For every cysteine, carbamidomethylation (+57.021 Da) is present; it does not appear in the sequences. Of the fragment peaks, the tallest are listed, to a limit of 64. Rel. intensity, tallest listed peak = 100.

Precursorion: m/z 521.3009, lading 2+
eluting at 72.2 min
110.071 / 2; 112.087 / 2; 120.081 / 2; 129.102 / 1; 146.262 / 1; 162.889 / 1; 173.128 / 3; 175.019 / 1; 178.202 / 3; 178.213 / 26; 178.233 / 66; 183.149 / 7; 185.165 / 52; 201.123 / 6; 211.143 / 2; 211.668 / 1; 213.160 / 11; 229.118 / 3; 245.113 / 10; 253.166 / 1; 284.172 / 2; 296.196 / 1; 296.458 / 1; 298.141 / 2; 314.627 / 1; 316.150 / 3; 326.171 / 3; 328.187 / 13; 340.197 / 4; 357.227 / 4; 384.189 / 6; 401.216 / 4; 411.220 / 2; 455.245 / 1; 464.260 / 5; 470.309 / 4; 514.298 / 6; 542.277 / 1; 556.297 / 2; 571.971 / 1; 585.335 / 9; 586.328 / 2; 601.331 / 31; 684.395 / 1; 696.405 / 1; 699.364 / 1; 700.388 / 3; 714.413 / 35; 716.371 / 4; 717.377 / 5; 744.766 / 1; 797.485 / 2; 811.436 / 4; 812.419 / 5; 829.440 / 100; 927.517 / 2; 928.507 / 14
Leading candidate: LVDLSLRPE (prob. 99%)
Modifications: none; Formula: C46H80N12O15; Calculated mass: 1040.5866 Da; Matched intensity: 65%; Bonds covered: 7 of 8; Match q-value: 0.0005; Specificity: one end was not made by the enzyme
Peak annotations: {"imm(R-17)": 112.087, "internal LS-28": 173.128, "a2": 185.165, "internal LS": 201.123, "b2": 213.160, "internal DL": 229.118, "y2": 245.113, "internal DLS-18": 298.141, "internal DLS": 316.150, "b3": 328.187, "internal SLR": 357.227, "y3-17": 384.189, "y3": 401.216, "internal LSLR": 470.309, "y4": 514.298, "y5": 601.331, "y6-18": 696.405, "y6": 714.413, "b7": 797.485, "y7-18": 811.436, "y7-17": 812.419, "y7": 829.440, "y8": 928.507}

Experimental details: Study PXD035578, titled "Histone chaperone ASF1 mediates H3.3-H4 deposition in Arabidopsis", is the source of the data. Biological source: Arabidopsis thaliana. Experimental condition: strain: Col-0; method: IP-MS, 140 min gradient, Orbitrap. Proteins were proteolysed with trypsin. Fragmentation method: HCD.